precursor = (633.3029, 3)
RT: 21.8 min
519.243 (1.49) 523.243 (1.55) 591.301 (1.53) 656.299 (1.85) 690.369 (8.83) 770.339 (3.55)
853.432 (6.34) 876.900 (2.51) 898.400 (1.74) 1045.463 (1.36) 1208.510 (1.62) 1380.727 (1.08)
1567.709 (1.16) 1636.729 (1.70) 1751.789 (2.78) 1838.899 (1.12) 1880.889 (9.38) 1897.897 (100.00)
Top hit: (+26)-RGFGFVYFQNHDAADK
Probability correct: 80%
Could also be: none in contention
Neutral mass: 1896.887 Da
Fragment annotation: 519.243 [y5]; 656.299 [y6]; 770.339 [y7]; 898.400 [y8]; 1045.463 [y9]; 523.243 [y9^2+]; 1208.510 [y10]; 591.301 [b5]; 690.369 [b6]; 853.432 [b7]; 1751.789 [b15]; 1897.897 [precursor]

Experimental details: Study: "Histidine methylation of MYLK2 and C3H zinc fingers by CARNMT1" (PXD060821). Organisms in this study: Caenorhabditis elegans and Homo sapiens. Sample details: strain: Flp-In T-REx 293 (HEK293-derived). Protease for the digest: trypsin. Spectrometer: timsTOF Pro.